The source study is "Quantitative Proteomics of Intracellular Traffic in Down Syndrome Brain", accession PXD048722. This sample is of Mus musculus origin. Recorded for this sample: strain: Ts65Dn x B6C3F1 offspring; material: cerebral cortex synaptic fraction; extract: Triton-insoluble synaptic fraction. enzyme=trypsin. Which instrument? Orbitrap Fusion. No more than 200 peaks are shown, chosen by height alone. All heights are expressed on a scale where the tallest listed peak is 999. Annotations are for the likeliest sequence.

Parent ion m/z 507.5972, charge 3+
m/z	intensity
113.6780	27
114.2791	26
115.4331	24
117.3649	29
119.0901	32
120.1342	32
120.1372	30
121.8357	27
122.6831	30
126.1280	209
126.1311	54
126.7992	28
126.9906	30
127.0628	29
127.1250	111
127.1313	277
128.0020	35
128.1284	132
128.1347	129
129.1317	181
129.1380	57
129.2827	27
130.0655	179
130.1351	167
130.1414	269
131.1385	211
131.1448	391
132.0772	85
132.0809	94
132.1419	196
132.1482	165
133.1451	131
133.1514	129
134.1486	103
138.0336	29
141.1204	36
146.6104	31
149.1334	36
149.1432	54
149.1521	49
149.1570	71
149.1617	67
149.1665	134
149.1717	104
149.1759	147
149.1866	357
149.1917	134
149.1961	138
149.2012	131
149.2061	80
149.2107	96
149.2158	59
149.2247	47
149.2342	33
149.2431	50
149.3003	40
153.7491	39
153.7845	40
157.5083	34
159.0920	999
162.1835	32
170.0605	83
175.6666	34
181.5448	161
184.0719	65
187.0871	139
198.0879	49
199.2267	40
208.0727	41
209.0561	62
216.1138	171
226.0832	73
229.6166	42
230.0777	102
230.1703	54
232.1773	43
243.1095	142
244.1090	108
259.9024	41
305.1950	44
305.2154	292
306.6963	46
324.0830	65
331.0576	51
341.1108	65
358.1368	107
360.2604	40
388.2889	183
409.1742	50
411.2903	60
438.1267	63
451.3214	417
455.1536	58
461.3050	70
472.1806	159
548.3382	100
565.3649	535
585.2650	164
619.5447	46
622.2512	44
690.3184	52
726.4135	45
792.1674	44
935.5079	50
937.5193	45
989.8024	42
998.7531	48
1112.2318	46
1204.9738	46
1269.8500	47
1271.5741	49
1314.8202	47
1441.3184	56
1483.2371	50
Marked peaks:
reporter	126.1280
reporter	126.1311
reporter	127.1250
reporter	127.1313
reporter	128.1284
reporter	128.1347
reporter	129.1317
reporter	129.1380
reporter	130.1351
reporter	130.1414
reporter	131.1385
reporter	131.1448
reporter	132.1419
reporter	132.1482
reporter	133.1451
reporter	133.1514
reporter	134.1486
immonium W	159.0920
b2-NH3	226.0832
b2	243.1095
whole tag	305.2154
b3-NH3	341.1108
b3	358.1368
y1	451.3214
b4-NH3	455.1536
b4	472.1806
y2-NH3	548.3382
y2	565.3649
b5	585.2650
Possible sequences:
- NQDNLQGWNK(tmtpro) | 99%
Modified residues: a TMTpro tag on K10; Formula: C59[13C]7H102N18[15N]2O21; Monoisotopic mass: 1519.7704 Da; Mass error: -0.4 ppm; Organism: Mus musculus; Order taken from the database: N1-Q2, Q6-W8